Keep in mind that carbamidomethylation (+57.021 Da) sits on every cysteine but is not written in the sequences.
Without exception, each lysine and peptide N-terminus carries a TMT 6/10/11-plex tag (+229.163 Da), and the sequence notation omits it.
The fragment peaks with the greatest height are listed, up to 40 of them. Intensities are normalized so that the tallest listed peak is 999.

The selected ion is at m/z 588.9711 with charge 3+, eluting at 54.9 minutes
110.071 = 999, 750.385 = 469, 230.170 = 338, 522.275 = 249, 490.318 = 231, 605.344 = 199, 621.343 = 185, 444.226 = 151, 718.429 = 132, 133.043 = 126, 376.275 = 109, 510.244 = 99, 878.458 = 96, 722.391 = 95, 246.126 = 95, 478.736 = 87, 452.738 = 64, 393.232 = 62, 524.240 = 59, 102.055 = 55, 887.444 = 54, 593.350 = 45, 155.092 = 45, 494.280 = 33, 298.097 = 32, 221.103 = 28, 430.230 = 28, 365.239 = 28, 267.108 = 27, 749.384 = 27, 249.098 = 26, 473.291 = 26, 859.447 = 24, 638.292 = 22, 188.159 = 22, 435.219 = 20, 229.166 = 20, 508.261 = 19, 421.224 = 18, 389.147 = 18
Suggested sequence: YEVEHCLDNK
Confidence in the match: 99%
Other candidates: none in contention
Calculated mass: 1763.8918 Da
Backbone bonds with an ion: 9 of 9
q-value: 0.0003
Source protein: Alpha-2-macroglobulin variant 23 (A2M, K4JF16)
Location: 558-567
Taxon: Bos taurus
Observed mass: 1763.891 Da
Peaks accounted for:
102.055: imm(E)
110.071: imm(H)
133.043: imm(C(cam))
230.170: whole tag
249.098: internal EH-H2O
267.108: internal EH
298.097: internal HC
365.239: a1+
376.275: y1+
389.147: internal CLD
393.232: b1+
435.219: b5-H2O++
444.226: b5++
473.291: y2-NH3+
490.318: y2+
494.280: a2+
508.261: y6++
522.275: b2+
524.240: b6++
593.350: a3+
605.344: y3+
621.343: b3+
638.292: b8++
718.429: y4+
722.391: a4+
750.385: b4+
859.447: a5+
878.458: y5+
887.444: b5+

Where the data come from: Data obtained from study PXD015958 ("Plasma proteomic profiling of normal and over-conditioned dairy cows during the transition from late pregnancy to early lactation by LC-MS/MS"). The sample was obtained from Bos taurus. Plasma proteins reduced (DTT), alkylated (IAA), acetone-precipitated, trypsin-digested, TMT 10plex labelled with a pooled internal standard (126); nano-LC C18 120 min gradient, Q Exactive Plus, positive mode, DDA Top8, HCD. Protease used: trypsin. What were the spectra measured on? Q Exactive Plus.